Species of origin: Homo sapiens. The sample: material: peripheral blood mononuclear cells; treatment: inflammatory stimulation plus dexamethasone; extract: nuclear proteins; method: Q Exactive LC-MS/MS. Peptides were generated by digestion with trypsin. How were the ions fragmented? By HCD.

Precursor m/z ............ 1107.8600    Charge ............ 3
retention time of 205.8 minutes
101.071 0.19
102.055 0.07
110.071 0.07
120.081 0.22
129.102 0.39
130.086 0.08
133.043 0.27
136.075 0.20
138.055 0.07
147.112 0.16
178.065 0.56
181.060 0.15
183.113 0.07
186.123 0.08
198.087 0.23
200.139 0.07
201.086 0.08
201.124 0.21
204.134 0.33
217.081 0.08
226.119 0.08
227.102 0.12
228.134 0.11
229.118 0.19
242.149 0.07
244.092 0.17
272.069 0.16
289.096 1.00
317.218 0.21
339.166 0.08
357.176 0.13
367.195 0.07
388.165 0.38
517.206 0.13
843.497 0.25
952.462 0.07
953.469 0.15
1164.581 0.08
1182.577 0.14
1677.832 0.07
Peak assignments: 147.112 is y1, 204.134 is y2, 317.218 is y3, 289.096 is b2, 388.165 is b3, 517.206 is b4, 129.102 is y1-H2O, 130.086 is y1-NH3, 186.123 is y2-H2O, 272.069 is b2-NH3, 133.043 is a1, 339.166 is internal QVE-H2O, 357.176 is internal QVE, 101.071 is immonium Q, 102.055 is immonium E
Candidate peptides:
  C[Carbamidomethyl]QVENLQSLQDEAESSEGSWEKLQEVIGK isolated at M+1 60%
  other 40%